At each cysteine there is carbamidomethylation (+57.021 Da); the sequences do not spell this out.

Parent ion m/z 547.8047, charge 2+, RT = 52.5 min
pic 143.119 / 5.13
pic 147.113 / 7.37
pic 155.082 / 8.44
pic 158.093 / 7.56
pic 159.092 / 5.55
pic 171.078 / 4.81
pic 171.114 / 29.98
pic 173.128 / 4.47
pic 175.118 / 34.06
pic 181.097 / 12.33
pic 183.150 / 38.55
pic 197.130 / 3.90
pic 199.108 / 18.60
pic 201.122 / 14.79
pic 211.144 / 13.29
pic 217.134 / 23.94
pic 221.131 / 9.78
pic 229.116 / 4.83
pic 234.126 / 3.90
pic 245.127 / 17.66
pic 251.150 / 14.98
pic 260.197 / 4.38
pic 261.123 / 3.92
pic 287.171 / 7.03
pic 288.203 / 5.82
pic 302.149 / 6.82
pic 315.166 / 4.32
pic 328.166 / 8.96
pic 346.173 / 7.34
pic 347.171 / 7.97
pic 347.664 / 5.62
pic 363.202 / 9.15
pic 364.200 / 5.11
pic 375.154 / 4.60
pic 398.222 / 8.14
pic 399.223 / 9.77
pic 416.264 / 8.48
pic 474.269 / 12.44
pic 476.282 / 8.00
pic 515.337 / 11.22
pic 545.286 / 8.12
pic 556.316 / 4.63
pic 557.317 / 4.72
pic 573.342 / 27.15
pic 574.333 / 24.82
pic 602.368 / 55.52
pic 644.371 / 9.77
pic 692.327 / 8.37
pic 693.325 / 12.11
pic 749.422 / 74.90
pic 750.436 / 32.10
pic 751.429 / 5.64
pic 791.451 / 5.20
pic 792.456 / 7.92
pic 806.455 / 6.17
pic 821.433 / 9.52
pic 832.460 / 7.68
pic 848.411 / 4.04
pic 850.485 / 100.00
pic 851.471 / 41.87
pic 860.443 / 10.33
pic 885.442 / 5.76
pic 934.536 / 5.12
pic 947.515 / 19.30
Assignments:
m/z 175.118: y1 +R
m/z 288.203: y2 +L
m/z 416.264: y3 +Q
m/z 515.337: y4 +V
m/z 602.368: y5 +S
m/z 749.422: y6 +F
m/z 850.485: y7 +T
m/z 947.515: y8 +P
m/z 474.269: y8++
m/z 245.127: b2 +FP
m/z 346.173: b3 +T
m/z 158.093: y1-NH3
m/z 832.460: y7-H2O
m/z 328.166: b3-H2O
m/z 217.134: a2
m/z 171.114: internal PT-CO
m/z 181.097: internal PT-H2O
m/z 199.108: internal PT
m/z 315.166: internal SVQ
Rank 1: FPTFSVQLR (prob. 99%)
Modified residues: none
Molecular formula: C52H79N13O13
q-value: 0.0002
Taxon: Homo sapiens
Precursor neutral mass: 1093.595 Da
Residues the ladder does not order: none

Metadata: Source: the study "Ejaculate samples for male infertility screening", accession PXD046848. Taxonomy: Homo sapiens. The sample: material: whole ejaculate; clinical group: healthy normozoospermic fertile. Protease for the digest: trypsin. Analysis was carried out on Q Exactive HF.